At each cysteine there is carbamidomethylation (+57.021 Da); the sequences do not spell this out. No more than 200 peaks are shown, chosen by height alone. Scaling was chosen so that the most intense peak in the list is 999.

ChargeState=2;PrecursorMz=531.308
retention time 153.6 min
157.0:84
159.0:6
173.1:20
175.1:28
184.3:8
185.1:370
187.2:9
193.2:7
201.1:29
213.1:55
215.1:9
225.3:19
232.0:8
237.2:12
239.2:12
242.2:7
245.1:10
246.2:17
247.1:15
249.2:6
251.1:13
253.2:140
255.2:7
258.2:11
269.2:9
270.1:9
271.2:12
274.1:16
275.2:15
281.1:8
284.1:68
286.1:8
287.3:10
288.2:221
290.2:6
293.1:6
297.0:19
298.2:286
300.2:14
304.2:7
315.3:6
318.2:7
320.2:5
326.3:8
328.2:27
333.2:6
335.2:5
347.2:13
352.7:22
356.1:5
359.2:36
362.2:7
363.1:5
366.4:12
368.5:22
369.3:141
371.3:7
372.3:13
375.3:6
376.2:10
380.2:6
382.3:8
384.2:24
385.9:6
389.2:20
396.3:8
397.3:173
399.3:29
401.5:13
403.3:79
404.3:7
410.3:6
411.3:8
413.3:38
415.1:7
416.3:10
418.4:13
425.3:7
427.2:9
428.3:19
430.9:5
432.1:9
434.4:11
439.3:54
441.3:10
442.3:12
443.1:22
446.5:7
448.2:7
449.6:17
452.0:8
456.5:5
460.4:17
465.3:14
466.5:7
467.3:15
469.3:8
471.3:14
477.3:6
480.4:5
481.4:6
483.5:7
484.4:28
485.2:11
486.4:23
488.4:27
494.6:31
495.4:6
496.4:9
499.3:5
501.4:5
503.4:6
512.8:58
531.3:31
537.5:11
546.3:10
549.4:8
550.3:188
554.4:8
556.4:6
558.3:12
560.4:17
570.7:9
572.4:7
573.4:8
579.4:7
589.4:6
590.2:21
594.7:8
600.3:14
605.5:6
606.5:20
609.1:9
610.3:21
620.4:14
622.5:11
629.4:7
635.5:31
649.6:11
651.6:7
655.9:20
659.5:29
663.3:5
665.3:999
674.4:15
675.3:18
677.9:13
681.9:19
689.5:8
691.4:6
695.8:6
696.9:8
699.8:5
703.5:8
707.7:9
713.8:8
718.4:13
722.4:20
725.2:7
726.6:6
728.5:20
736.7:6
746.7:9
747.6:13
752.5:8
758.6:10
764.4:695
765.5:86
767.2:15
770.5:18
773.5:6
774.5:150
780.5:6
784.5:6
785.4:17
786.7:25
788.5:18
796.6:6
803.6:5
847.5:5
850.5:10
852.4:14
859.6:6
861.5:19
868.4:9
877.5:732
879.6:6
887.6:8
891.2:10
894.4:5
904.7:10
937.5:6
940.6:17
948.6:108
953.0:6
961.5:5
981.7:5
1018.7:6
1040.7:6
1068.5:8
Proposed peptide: IALVDFDLR
Posterior probability: 0.99
Alternative assignments: none close
Backbone bonds with an ion: 8 of 8; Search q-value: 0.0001; Protein: T-complex protein 1 subunit alpha (CGC20_35015, A0A3Q8IJL9); Taxon: Leishmania donovani; Neutral mass: 1060.601 Da; Order not shown by the fragments: none
Ions assigned:
175.1,y1 +R
288.2,y2 +L
403.3,y3 +D
550.3,y4 +F
665.3,y5 +D
764.4,y6 +V
877.5,y7 +L
439.3,y7^2
948.6,y8 +A
185.1,b2 +IA
298.2,b3 +L
397.3,b4 +V
659.5,b6 +DF
774.5,b7 +D
369.3,a4
157.0,y1-H2O or a2
404.3,y3+i
765.5,y6+i

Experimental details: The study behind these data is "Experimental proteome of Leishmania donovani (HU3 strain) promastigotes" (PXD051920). The sample material stems from Leishmania donovani. Conditions of this sample: strain: HU3; material: promastigote cells; time: mid-logarithmic growth phase; medium: RPMI with 10% fetal bovine serum and hemin. Digested with trypsin. Spectrometer: LTQ Orbitrap Velos. Fragment masses are of low resolution, good to about 0.5 m/z.